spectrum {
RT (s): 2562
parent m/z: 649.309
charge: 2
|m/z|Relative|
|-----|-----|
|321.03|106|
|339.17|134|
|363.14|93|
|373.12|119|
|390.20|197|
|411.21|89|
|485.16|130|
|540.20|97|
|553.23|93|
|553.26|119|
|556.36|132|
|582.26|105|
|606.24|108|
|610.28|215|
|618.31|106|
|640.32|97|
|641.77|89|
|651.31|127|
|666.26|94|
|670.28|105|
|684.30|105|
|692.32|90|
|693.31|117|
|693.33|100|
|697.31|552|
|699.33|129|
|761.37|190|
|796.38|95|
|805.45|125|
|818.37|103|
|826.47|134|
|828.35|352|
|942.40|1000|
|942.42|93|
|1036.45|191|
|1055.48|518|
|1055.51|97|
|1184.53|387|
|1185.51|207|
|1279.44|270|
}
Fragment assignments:
ion	m/z
y3	390.20
y4	553.26
y5	610.28
y6	697.31
y7	828.35
y8	942.40
y9	1055.48
y10	1184.53
Top hit: IEINMSGYNEK (confidence 99%)
Modified residues: none
Measured neutral mass: 1296.603 Da
Order not fixed by the main ion series: N9-K11

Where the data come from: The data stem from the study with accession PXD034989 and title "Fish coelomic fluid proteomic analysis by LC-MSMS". The proteins were cleaved with trypsin. MS used: timsTOF Pro.